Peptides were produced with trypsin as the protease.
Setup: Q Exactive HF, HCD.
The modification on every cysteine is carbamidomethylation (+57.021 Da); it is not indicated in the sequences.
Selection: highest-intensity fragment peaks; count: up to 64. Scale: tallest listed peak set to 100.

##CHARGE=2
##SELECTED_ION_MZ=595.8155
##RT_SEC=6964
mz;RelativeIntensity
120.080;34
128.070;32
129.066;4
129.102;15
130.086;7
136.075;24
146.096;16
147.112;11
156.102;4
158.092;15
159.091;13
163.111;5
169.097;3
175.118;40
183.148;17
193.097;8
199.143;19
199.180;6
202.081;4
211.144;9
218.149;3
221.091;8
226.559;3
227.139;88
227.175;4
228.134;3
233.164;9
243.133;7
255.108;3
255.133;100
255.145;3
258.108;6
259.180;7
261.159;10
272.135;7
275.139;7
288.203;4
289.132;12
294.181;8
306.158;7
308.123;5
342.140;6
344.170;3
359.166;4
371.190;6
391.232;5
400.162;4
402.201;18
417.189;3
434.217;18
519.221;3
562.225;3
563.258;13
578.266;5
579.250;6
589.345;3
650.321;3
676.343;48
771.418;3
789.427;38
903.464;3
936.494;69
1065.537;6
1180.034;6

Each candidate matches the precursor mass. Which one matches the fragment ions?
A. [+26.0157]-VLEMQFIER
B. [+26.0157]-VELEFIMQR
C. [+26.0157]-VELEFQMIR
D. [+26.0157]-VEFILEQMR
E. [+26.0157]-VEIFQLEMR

Candidate D.

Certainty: 0.85
Identified fragments: b2 (255.133), a2 (227.139), y7 (936.494), y5 (676.343), y1 (175.118), y6 (789.427), imm. F (120.080), b3 (402.201), y3 (434.217), y1-NH3 (158.092), y4 (563.258), y2-NH3 (289.132), internal FI (261.159), internal FI-CO (233.164), internal LE (243.133), y2 (306.158), internal EQ (258.108), internal LEQ (371.190), y8 (1065.537), internal IL-CO (199.180), internal IL (227.175), y3-NH3 (417.189), y6-H2O (771.418)